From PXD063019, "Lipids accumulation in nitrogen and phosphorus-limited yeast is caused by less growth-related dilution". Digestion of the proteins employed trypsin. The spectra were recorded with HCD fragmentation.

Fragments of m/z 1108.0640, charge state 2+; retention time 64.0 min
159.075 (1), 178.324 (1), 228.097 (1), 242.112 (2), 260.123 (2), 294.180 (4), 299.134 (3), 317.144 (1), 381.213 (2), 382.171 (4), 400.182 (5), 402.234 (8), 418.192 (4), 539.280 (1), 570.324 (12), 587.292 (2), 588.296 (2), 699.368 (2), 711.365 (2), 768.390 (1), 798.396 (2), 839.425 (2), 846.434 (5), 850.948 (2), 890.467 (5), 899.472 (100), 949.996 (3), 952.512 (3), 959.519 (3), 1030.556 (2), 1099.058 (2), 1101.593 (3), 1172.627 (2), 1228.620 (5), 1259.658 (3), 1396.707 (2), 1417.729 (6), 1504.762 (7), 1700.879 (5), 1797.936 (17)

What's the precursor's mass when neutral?
A neutral mass of 2214.113 Da follows from (m/z − 1.00728) × 2.

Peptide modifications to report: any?
None to report.

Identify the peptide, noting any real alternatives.
#1 SASATPPVSGTSAAAIFEPAPASK, probability 99%

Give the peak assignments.
m/z 402.23: y4
m/z 570.32: y6
m/z 699.37: y7
m/z 846.43: y8
m/z 959.52: y9
m/z 1030.56: y10
m/z 1101.59: y11
m/z 1172.63: y12
m/z 1259.66: y13
m/z 1417.73: y15
m/z 1504.76: y16
m/z 1700.88: y18
m/z 850.95: y18(2+)
m/z 1797.94: y19
m/z 899.47: y19(2+)
m/z 950.00: y20(2+)
m/z 159.08: b2
m/z 317.14: b4
m/z 418.19: b5
m/z 711.37: b8
m/z 798.40: b9
m/z 890.47: y19-H2O(2+)
m/z 228.10: b3-H2O
m/z 299.13: b4-H2O
m/z 400.18: b5-H2O
m/z 1099.06: precursor-H2O(2+)
m/z 242.11: int SAT-H2O
m/z 260.12: int SAT
m/z 294.18: int PPV
m/z 381.21: int PPVS
m/z 539.28: int PPVSGT

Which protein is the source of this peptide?
WD40-repeat-containing domain protein (FGENESH: predicted gene_5.410, A0A0K3CB76, Rhodotorula toruloides), residues 69 to 92.

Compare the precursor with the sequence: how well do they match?
Taking 1108.0657 as the calculated m/z, the error equals -1.5 ppm.

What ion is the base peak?
The ion y19(2+) accounts for m/z 899.472: the last 19 residues (PPVSGTSAAAIFEPAPASK), charge 2+.